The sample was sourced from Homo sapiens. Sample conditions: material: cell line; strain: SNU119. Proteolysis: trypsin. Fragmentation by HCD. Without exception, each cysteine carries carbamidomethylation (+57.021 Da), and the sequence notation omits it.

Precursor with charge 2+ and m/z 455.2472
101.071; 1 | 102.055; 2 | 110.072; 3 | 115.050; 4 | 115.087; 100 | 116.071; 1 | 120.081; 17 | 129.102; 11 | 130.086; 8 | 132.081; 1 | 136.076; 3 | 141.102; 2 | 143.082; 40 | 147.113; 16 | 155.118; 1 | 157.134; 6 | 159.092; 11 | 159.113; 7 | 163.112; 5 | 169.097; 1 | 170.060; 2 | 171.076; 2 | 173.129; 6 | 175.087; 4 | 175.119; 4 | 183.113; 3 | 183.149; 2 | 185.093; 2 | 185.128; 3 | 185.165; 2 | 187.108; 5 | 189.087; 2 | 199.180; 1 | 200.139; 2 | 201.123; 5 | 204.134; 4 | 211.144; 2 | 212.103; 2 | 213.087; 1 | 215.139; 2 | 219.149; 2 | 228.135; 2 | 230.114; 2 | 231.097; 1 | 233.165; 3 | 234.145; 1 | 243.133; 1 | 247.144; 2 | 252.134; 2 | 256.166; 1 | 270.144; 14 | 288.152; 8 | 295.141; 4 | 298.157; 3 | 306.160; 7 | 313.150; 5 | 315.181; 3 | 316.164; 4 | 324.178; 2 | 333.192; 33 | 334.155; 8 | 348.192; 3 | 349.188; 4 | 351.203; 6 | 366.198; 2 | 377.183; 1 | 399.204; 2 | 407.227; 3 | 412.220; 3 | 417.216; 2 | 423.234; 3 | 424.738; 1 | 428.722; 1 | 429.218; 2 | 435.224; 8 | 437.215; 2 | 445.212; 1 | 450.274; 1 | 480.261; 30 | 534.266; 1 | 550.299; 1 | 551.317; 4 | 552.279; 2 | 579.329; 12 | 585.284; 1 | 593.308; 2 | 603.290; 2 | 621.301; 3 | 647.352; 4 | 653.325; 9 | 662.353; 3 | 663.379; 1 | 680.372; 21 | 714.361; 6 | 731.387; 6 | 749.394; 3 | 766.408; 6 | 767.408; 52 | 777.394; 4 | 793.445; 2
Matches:
  [+43.0058]-VSTVFWK (near certain, 99%)
Formula: C44H64N10O11; Share of listed intensity explained: 67%; Backbone bonds with an ion: 6 of 6; Taxon: Homo sapiens; Order taken from the database: none
Fragment assignments: 115.09 -> a1, 767.41 -> y6, 143.08 -> b1, 333.19 -> y2, 480.26 -> y3, 680.37 -> y5, 120.08 -> immonium F, 147.11 -> y1, 579.33 -> y4, 159.09 -> immonium W, 129.10 -> y1-H2O, 334.16 -> internal FW, 435.22 -> internal STVF, 130.09 -> y1-NH3, 306.16 -> internal FW-CO, 173.13 -> internal TV-CO, 313.15 -> b3-H2O, 201.12 -> internal TV, 316.16 -> y2-NH3, 348.19 -> internal TVF, 749.39 -> y6-H2O, 183.11 -> internal TV-H2O, 315.18 -> y2-H2O, 412.22 -> b4-H2O, 212.10 -> b2-H2O, 219.15 -> internal VF-CO, 230.11 -> b2, 189.09 -> internal ST, 171.08 -> internal ST-H2O, 247.14 -> internal VF